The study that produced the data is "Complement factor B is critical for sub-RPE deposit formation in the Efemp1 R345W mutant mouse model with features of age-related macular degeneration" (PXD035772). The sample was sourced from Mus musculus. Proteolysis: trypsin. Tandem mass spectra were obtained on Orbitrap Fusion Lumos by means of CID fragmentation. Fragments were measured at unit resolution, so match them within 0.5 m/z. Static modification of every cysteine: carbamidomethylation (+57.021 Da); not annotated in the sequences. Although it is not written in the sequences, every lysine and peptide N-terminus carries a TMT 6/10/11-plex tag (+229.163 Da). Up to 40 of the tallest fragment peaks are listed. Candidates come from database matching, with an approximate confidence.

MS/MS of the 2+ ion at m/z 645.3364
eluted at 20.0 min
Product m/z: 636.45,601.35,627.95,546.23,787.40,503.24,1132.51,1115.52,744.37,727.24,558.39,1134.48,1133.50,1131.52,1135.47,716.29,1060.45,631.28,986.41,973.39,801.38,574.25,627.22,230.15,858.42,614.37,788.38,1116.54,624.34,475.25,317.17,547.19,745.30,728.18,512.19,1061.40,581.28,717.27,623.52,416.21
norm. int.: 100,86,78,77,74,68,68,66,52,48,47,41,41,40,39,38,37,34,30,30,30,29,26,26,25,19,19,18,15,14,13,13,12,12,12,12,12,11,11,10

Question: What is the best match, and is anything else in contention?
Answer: SGEAGLGGQER, probability 99%

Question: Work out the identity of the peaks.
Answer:
* 636.45 = prec-H2O^2
* 546.23 = y5
* 787.40 = y8
* 503.24 = b3
* 1115.52 = b10
* 744.37 = b6
* 716.29 = y7
* 631.28 = b5
* 986.41 = b9
* 973.39 = y10
* 801.38 = b7
* 574.25 = b4
* 858.42 = b8
* 788.38 = y8 13C
* 1116.54 = b10 13C
* 475.25 = a3
* 317.17 = b1
* 547.19 = y5 13C
* 745.30 = b6 13C
* 717.27 = y7 13C

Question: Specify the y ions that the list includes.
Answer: y5, y7, y8 and y10.

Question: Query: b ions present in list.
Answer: b1, b3, b4, b5, b6, b7, b8, b9 and b10.

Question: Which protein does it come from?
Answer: Zinc finger protein 219 (Znf219, Q6IQX8), residues 716 to 726; it is shared, with other genes numbering 1.